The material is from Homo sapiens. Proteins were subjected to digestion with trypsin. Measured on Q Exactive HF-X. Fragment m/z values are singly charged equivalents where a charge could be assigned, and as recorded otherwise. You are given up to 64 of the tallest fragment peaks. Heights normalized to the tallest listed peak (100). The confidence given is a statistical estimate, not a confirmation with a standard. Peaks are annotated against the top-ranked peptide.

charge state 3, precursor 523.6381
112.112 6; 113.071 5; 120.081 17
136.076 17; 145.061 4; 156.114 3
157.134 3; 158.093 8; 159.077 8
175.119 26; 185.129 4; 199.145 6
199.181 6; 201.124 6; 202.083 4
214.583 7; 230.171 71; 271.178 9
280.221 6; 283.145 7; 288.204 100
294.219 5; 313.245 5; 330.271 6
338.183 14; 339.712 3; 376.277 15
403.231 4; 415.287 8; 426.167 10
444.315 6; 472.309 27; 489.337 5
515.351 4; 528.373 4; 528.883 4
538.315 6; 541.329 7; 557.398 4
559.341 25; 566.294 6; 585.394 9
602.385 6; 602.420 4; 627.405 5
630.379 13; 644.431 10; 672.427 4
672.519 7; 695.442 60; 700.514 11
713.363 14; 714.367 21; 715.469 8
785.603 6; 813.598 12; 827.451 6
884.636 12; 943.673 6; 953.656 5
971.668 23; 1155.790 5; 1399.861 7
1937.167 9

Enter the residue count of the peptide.
It has 12 residues.

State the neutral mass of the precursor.
The expression (m/z − 1.00728) × 3 evaluates to 1567.892 Da.

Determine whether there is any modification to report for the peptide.
Yes. Mods: a TMT 6/10/11-plex tag on K5.

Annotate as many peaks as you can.
175.119  y1
288.204  y2
403.231  y3
566.294  y4
713.363  y5
159.077  b2
630.379  b5
158.093  y1-NH3
271.178  y2-NH3
602.385  a5
202.083  SGG internal
426.167  FYD internal
472.309  GGK(tmt) internal
528.373  GK(tmt)L internal
559.341  SGGK(tmt) internal
585.394  GGK(tmt)L internal
120.081  F immonium
136.076  Y immonium
230.171  intact tag

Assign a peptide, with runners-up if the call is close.
* ASGGK(tmt)LIFYDLR, probability 0.99

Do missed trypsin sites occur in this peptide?
Missed cleavages: 1; C-terminal to K5.